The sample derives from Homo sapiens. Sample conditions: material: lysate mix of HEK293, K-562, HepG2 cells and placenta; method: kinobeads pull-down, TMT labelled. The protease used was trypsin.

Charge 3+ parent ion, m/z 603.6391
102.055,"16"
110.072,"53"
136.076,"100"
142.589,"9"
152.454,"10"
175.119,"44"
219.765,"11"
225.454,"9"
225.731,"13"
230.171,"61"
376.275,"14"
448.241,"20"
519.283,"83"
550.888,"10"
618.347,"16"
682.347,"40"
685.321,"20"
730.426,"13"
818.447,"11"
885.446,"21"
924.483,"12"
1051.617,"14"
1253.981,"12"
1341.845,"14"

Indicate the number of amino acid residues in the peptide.
Peptide length = 13 residues.

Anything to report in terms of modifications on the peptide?
Yes, it carries a TMT 6/10/11-plex tag on the N-terminus, oxidation on M2 and carbamidomethylation on C10.

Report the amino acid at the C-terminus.
R, that is, arginine.

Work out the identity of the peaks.
175.119: y1
685.321: y5
885.446: y7
448.241: b2
519.283: b3
682.347: b4
924.483: b6
618.347: b4-64
102.055: imm(E)
110.072: imm(H)
136.076: imm(Y)
230.171: cleaved tag

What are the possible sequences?
- [TMT6plex]-AM[Oxidation]AYLESINC[Carbamidomethyl]VHR [0.95]

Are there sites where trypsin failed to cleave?
No missed cleavages.

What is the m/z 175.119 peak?
That's y1 at m/z 175.119, in other words the last residue (R), charge 1+.

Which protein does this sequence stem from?
Protein-tyrosine kinase 2-beta (PTK2B, Q14289), residues 536 to 548.